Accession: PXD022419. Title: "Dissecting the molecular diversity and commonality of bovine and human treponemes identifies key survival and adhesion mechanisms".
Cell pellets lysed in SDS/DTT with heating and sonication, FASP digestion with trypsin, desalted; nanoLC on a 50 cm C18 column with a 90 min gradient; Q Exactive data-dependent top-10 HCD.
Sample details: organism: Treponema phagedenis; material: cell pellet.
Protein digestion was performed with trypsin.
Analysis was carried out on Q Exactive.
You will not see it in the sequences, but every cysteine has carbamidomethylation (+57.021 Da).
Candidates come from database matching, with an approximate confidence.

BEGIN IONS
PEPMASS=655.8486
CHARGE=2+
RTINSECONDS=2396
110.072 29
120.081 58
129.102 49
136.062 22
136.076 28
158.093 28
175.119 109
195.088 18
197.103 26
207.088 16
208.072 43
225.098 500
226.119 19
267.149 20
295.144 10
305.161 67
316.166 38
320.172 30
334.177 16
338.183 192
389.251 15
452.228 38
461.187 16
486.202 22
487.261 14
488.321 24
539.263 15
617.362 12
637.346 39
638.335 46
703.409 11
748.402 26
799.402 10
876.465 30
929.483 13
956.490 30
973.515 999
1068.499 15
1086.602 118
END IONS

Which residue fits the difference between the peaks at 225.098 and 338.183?
Observed 113.085, residue mass 113.084, matched to leucine or isoleucine (L/I).

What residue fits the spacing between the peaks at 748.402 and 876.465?
Taking the difference yields 128.063, in agreement with glutamine (Q), residue mass 128.059.

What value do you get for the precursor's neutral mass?
Take the m/z, subtract 1.00728, multiply what remains by 2, and you get 1309.683 Da.

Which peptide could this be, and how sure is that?
SHIPQMEVTLR (0.99)

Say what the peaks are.
973.515 y8, 225.098 b2, 338.183 b3, 1086.602 y9, 175.119 y1, 320.172 b3-H2O, 876.465 y7, 956.490 y8-NH3, 110.072 immonium H, 158.093 y1-NH3, 197.103 a2, 748.402 y6, 488.321 y4, 486.202 int PQME, 226.119 int PQ, 207.088 b2-H2O, 389.251 y3, 487.261 y8++, 617.362 y5

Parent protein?
Glutaconyl-CoA decarboxylase subunit alpha (FUT82_03405, A0AAE6ITU4, Treponema phagedenis), residues 441 to 451.